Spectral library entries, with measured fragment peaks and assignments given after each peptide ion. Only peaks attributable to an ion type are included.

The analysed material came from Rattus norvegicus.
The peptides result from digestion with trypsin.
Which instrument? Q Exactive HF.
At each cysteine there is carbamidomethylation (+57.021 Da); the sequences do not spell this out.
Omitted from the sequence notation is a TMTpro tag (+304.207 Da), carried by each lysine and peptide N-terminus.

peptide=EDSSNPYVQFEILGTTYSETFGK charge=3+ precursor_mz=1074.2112
120.081	48	imm F
136.076	35	imm Y
228.134	41	internal VQ
233.128	74	internal PY-CO
248.139	23	internal QF-CO
259.108	26	internal FE-H2O
261.123	44	internal PY
276.134	70	internal QF
277.118	73	internal FE
305.214	35	tag ion
360.192	44	internal PYV
387.167	50	internal QFE-H2O
390.202	34	internal FEI
405.177	164	internal QFE
434.257	27	b1+
451.320	142	y1+
488.250	81	internal PYVQ
504.245	30	internal VQFE
508.342	375	y2+
518.261	42	internal QFEI
549.286	35	b2+
636.316	41	b3+
655.410	231	y3+
756.458	220	y4+
764.361	72	internal PYVQFE
809.396	51	a5+
819.380	82	b5-H2O+
837.391	967	b5+
867.490	27	y5-H2O+
885.500	113	y5+
934.444	260	b6+
972.532	267	y6+
1069.512	170	a7+
1080.479	60	b7-NH3+
1097.507	624	b7+
1135.596	216	y7+
1168.583	55	a8+
1179.546	43	b8-NH3+
1196.575	999	b8+
1236.644	128	y8+
1307.609	61	b9-NH3+
1324.635	300	b9+
1337.692	81	y9+
1376.704	76	y10-H2O+
1394.713	251	y10+
1471.703	332	b10+
1489.785	37	y11-H2O+
1507.799	84	y11+
1583.723	40	b11-NH3+
1600.745	191	b11+
1620.882	22	y12+
1713.828	53	b12+
Assignment confidence: confident, 99%

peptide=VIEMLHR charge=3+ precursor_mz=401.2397
110.071	196	imm H
112.087	20	imm R-NH3
156.592	59	y2++
157.108	17	y1-H2O+
158.092	38	y1-NH3+
175.119	342	y1+
213.134	25	y3++
215.139	15	internal IE-CO
223.155	11	internal LH-CO
243.134	19	internal IE
251.150	52	internal LH
294.167	25	y2-H2O+
295.151	119	y2-NH3+
305.214	213	tag ion
312.178	251	y2+
376.288	297	a1+
382.191	21	internal MLH
404.283	999	b1+
408.235	35	y3-NH3+
425.262	306	y3+
489.371	37	a2+
511.233	13	internal EMLH
517.367	331	b2+
539.276	37	y4-NH3+
556.302	388	y4+
618.414	43	a3+
646.409	314	b3+
667.334	137	y5-H2O+
668.323	24	y5-NH3+
685.345	337	y5+
749.453	11	a4+
777.450	50	b4+
798.428	80	y6+
Assignment confidence: confident, 99%

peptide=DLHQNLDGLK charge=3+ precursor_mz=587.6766
110.071	968	imm H
243.109	79	internal QN
251.150	87	internal LH
266.124	41	internal HQ
305.214	149	tag ion
379.209	38	internal LHQ
420.241	796	b1+
451.320	674	y1+
493.252	38	internal LHQN
505.330	115	a2+
533.325	848	b2+
564.404	131	y2+
621.425	599	y3+
642.389	411	a3+
670.384	999	b3+
718.448	37	y4-H2O+
736.452	605	y4+
770.448	129	a4+
798.442	657	b4+
849.535	179	y5+
884.490	170	a5+
895.456	104	b5-NH3+
912.484	651	b5+
946.556	38	y6-NH3+
963.579	171	y6+
997.576	40	a6+
1025.569	106	b6+
1074.615	63	y7-NH3+
1091.639	42	y7+
1123.571	97	b7-NH3+
1140.595	146	b7+
1180.593	56	b8-NH3+
1197.610	76	b8+
1228.695	37	y8+
Assignment confidence: confident, 99%